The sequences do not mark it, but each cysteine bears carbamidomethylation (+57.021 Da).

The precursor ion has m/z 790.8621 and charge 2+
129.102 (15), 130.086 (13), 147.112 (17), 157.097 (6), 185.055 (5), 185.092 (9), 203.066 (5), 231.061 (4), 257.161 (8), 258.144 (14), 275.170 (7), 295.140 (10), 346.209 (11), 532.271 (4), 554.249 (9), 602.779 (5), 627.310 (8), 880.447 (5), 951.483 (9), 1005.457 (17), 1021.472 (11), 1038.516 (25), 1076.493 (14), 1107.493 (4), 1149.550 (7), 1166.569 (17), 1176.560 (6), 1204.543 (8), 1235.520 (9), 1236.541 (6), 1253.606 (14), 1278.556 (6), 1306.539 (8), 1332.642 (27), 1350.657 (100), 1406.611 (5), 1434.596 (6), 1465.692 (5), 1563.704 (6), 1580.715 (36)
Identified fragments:
y13 1350.657
precursor 1580.715
y13-H2O 1332.642
y10 1038.516
y1 147.112
y11 1166.569
y1-H2O 129.102
y12 1253.606
y2-NH3 258.144
y1-NH3 130.086
y10-NH3 1021.472
y3 346.209
y5 554.249
b12 1235.520
internal PS 185.092
y9 951.483
y2-H2O 257.161
b13 1306.539
y12²⁺ 627.310
y11-NH3 1149.550
y2 275.170
internal PS-CO 157.097
b14 1434.596
a13 1278.556
y14 1465.692
a14 1406.611
a2 203.066
y8 880.447
b2 231.061
ID: DDPSQSANVLGEAQK and a sodium ion in place of a proton (+21.982 Da), position not fixed by the fragments
Probability correct: 90%
Not ruled out: nothing close
Taxon: Staphylococcus aureus
Observed mass: 1579.710 Da

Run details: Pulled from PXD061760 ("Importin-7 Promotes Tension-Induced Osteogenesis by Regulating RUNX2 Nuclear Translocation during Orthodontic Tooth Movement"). The biological source of the sample is Rattus norvegicus. Sample conditions: material: bone marrow mesenchymal stem cells (lysate); pull-down: anti-IPO7 antibody; extract: immunoprecipitate. The proteins underwent trypsin digestion. Acquisition was done on Q Exactive. Fragment peaks have been charge-reduced to 1+ wherever their charge could be determined.